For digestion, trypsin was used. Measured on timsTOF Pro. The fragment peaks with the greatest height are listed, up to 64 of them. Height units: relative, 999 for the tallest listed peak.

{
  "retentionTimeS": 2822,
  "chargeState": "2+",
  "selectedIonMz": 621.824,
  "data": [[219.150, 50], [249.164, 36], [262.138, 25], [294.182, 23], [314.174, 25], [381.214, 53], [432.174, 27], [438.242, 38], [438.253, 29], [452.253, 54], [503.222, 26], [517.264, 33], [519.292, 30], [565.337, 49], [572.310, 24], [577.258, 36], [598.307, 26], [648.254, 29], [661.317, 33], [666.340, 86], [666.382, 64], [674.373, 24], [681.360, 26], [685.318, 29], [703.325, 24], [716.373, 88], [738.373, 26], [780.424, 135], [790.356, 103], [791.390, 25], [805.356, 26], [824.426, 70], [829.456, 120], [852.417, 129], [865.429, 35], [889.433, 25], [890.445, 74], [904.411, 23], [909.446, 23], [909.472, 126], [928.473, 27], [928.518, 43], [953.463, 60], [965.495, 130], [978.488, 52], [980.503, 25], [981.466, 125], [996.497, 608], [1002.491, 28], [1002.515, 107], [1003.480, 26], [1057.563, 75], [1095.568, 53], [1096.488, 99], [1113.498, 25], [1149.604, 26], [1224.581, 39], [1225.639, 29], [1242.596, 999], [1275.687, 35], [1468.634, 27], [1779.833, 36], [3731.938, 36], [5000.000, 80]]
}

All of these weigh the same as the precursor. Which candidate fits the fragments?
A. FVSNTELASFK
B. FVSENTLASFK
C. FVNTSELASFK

(B)
In terms of matched b and y ions, the counts are 8 for A, 11 for B and 7 for C.

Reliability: 0.99
Explained peaks: 219.15 a2, 294.18 y2, 381.21 y3, 432.17 int(SENT), 452.25 y4, 565.34 y5, 577.26 b5, 666.38 y6, 780.42 y7, 791.39 b7, 909.47 y8, 978.49 y9-H2O, 996.50 y9, 1095.57 y10